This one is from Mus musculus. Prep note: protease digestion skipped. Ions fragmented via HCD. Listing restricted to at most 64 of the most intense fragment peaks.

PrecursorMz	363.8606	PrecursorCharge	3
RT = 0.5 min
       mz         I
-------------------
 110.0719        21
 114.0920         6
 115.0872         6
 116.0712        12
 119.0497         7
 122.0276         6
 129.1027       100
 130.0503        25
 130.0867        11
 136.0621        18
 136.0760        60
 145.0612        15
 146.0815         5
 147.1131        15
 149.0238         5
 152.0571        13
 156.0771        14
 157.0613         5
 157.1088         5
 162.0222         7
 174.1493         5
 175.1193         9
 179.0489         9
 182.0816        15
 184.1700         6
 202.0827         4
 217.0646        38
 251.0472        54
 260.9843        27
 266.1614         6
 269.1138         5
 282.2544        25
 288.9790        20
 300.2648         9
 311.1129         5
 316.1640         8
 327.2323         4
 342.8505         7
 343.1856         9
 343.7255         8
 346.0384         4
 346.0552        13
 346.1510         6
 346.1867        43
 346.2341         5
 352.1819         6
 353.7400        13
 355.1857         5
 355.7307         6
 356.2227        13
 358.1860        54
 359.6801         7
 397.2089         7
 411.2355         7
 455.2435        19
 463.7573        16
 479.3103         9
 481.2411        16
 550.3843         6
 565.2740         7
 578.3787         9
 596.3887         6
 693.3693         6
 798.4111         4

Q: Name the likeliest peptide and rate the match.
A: KKDSPHKSY, probability 0.99

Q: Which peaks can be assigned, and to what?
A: 110.07: immonium H; 129.10: b2^2; 136.08: immonium Y; 182.08: y1; 269.11: y2; 316.16: y5^2; 358.19: parent-17^3; 359.68: y6^2; 397.21: y3; 411.24: b7^2; 481.24: y8^2; 693.37: b6

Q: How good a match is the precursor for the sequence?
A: The calculated value is m/z 363.8611, and the resulting error is -1.4 ppm.

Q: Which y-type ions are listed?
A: y1, y2, y3, y5, y6 and y8.

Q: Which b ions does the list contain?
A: b2, b6 and b7.

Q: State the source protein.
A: MICOS complex subunit Mic26 (Apoo, Q9DCZ4), residues 26 to 34.